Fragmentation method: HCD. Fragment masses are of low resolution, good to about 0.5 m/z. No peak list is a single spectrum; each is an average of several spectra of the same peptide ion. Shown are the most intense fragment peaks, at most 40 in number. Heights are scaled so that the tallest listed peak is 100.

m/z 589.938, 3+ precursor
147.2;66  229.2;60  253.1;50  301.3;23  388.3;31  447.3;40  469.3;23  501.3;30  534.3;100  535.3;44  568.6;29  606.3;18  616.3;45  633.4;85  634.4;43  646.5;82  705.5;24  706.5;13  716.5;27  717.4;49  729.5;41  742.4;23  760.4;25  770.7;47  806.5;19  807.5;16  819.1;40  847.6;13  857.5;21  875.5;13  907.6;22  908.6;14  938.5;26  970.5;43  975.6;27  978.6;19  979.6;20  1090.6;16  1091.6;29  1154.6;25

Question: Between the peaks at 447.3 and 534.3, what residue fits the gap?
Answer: It works out to 87.0, which fits serine (S) (residue mass 87.0).

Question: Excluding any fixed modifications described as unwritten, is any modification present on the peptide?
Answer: Yes. To be listed: oxidation on M10.

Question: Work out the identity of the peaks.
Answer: {"y1": 147.2, "y3": 447.3, "y4": 534.3, "y5": 633.4, "y8": 938.5, "y10": 1154.6, "y11(2+)": 646.5, "y13(2+)": 770.7, "b2": 229.2, "b6": 729.5, "b10(2+)": 568.6, "b9-H2O": 970.5, "y4 13C": 535.3, "y5 13C": 634.4}

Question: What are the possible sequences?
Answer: IDFTHDTGTM(+15.99)VSYHK
Conf.: 0.99
Could also be: n/a

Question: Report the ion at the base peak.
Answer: The identity of the m/z 534.3 peak is y4: the last 4 residues (SYHK), charge 1+.

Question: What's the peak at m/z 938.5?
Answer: mz=938.5; ion=y8; description=the last 8 residues (GTMVSYHK), charge 1+

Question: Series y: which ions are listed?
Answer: y1, y3, y4, y5, y8, y10, y11 and y13.

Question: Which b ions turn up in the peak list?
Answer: b2, b6 and b10.